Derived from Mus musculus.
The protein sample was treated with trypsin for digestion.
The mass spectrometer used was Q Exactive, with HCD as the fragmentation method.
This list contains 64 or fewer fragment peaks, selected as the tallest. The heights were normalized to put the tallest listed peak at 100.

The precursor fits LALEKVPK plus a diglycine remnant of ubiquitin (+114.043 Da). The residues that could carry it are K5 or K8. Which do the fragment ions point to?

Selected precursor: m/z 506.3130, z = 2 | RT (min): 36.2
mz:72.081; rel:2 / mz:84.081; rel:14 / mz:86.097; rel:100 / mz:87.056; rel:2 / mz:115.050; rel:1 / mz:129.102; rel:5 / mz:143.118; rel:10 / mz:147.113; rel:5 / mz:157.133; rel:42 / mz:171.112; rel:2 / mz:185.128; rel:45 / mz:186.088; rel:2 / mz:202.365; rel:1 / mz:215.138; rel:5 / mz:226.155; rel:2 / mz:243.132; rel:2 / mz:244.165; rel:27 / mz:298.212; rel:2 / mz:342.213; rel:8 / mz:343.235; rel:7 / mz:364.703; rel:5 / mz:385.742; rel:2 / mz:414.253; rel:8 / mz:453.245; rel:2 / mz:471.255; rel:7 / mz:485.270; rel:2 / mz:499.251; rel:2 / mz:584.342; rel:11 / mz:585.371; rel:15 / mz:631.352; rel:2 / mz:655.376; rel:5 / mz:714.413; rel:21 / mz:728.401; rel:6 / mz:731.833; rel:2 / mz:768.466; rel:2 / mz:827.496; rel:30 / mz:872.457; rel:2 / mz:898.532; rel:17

Take y1 at 147.113, y2 at 244.165 and y3 at 343.235: this evidence fits K5 and not K8. The modification is on K5: LALEK(+114.04)VPK.

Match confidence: confident, 99%
Peaks accounted for: 147.113 [y1] | 244.165 [y2] | 343.235 [y3] | 585.371 [y4] | 714.413 [y5] | 827.496 [y6] | 414.253 [y6++] | 898.532 [y7] | 185.128 [b2] | 298.212 [b3] | 768.466 [b6] | 129.102 [y1-H2O] | 226.155 [y2-H2O] | 157.133 [a2] | 215.138 [internal-LE-CO] | 243.132 [internal-LE] | 342.213 [internal-K(+114.04)V] | 453.245 [internal-EK(+114.04)V-H2O] | 471.255 [internal-EK(+114.04)V] | 485.270 [internal-LEK(+114.04)] | 584.342 [internal-LEK(+114.04)V] | 72.081 [Imm-V] | 84.081 [Imm-K-NH3] | 86.097 [Imm-L/I]